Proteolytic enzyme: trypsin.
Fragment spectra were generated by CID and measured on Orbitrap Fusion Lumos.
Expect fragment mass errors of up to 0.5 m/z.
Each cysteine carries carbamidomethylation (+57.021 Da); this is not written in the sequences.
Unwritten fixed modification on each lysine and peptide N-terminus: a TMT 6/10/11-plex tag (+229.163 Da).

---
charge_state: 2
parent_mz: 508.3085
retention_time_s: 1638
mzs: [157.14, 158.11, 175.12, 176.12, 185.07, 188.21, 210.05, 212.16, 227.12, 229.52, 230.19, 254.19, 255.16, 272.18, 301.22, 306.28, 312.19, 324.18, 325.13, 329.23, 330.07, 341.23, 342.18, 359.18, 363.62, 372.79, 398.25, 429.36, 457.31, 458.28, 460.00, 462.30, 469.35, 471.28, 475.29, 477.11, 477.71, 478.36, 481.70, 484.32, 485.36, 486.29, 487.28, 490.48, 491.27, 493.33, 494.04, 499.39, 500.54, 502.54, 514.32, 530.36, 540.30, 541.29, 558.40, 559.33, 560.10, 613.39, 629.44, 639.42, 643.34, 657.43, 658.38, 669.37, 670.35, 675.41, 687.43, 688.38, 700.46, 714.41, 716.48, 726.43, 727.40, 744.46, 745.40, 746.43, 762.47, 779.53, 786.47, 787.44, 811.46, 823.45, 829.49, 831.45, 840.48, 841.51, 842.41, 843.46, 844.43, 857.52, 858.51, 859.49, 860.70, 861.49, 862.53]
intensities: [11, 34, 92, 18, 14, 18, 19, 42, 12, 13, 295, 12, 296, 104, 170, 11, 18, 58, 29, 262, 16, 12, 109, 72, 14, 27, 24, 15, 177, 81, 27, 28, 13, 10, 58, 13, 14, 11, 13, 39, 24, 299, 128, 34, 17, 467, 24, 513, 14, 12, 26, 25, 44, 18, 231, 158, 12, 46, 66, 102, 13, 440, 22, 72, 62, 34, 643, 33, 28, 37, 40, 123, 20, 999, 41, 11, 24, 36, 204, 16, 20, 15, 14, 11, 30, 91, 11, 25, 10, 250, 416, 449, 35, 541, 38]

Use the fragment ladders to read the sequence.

Precursor at m/z 508.3085 and 2+, hence neutral mass 1014.602 Da.

y series, C-terminal residue first, counted from water plus a proton (19.018):
y1 175.12: +156.10 = R
y2 272.18: +97.06 = P
y3 359.18: +87.00 = S
y4 458.28: +99.10 = V
y5 559.33: +101.05 = T
y6 687.43: +128.10 = Q
Delta (MH+ - last y): 328.18 = V with the terminal +229.16

Stepping through the b ions from the N-terminus, beginning from a proton (1.007):
b1 329.23: +328.22 = V with the terminal +229.16
b2 457.31: +128.08 = Q
b3 558.40: +101.09 = T
b4 657.43: +99.03 = V
b5 744.46: +87.03 = S
b6 841.51: +97.05 = P
MH+ minus water minus the last b ion: 156.09 = R

Record: peptide VQTVSPR, matched; mass 1014.602 Da, calculated.

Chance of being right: 99%
Assigned peaks:
158.11 y1-NH3
175.12 y1
255.16 y2-NH3
272.18 y2
301.22 a1
329.23 b1
342.18 y3-NH3
359.18 y3
457.31 b2
458.28 y4
499.39 p-H2O^2
530.36 a3
540.30 b3-H2O
558.40 b3
559.33 y5
629.44 a4
639.42 b4-H2O
657.43 b4
658.38 b4 M+1
669.37 y6-H2O
687.43 y6
688.38 y6 M+1
716.48 a5
726.43 b5-H2O
744.46 b5
745.40 b5 M+1
841.51 b6
842.41 b6 M+1